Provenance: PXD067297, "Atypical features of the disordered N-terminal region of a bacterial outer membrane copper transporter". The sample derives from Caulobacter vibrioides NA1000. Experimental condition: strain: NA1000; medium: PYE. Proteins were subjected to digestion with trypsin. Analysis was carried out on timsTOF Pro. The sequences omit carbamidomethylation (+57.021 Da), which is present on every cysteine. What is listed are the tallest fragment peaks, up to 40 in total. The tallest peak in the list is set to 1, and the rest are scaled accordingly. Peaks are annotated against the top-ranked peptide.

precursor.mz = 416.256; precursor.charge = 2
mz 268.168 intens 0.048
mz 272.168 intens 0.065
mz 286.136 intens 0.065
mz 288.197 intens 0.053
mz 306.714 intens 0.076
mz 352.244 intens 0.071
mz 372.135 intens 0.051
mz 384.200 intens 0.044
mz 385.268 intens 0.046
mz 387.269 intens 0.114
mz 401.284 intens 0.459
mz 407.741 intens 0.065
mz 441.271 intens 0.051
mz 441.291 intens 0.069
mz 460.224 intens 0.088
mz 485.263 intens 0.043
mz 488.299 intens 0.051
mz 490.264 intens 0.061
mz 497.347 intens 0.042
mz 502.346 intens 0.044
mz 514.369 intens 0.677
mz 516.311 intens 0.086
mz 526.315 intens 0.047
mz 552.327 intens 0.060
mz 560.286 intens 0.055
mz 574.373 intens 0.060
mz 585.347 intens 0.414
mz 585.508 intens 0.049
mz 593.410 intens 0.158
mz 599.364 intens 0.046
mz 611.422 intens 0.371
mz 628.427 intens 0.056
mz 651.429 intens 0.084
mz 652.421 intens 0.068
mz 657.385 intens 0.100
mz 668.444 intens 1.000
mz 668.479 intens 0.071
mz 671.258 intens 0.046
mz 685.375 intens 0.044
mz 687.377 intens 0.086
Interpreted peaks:
401.28 y3
514.37 y4
611.42 y5
668.44 y6
497.35 y4-17
407.74 parent-17(2+)
Peptide candidates:
#1 YGPLLIR, 99%
PTMs: none | Elemental formula: C40H66N10O9 | Calculated monoisotopic mass: 830.5014 Da | Matched intensity: 50% | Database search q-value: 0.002 | Organism: Caulobacter vibrioides | Peptide ends: one end was not made by the enzyme | Order not fixed by the main ion series: L5-R7